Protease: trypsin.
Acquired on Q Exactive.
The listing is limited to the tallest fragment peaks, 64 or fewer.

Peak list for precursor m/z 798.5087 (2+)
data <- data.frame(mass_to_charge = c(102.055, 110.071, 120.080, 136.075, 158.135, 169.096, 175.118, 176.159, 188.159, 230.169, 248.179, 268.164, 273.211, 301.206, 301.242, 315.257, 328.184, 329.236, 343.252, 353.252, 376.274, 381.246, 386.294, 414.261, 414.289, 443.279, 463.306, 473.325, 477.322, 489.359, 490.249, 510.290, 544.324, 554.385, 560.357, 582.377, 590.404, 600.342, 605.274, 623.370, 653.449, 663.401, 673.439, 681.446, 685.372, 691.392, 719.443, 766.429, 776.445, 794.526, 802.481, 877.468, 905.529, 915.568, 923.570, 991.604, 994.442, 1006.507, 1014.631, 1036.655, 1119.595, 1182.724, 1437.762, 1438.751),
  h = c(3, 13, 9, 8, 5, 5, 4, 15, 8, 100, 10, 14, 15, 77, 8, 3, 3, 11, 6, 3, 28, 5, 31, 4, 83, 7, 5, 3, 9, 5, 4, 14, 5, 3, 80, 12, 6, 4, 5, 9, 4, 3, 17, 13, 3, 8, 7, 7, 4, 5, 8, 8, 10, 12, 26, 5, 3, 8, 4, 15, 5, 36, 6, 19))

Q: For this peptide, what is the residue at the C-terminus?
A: It is lysine (K).

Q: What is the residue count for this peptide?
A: The peptide is 11 residues long.

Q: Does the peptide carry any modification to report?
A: Reportable modification: yes; a TMT 6/10/11-plex tag on the N-terminus and a TMT 6/10/11-plex tag on K11.

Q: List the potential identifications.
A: (+229.16)-AIPAVLEIPSK(+229.16)
P(correct): 0.99

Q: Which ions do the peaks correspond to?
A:
Imm-E	102.055
int. PA	169.096
tag ion	230.169
int. PAV	268.164
a1	273.211
b1	301.206
y1	376.274
int. IPAV	381.246
a2	386.294
b2	414.289
y2	463.306
int. PAVLE	510.290
a4	554.385
y3	560.357
b4	582.377
int. PAVLEI	623.370
a5	653.449
y4	673.439
b5	681.446
b6	794.526
y5	802.481
y6	915.568
b7	923.570
y7	1014.631
b8	1036.655
y9	1182.724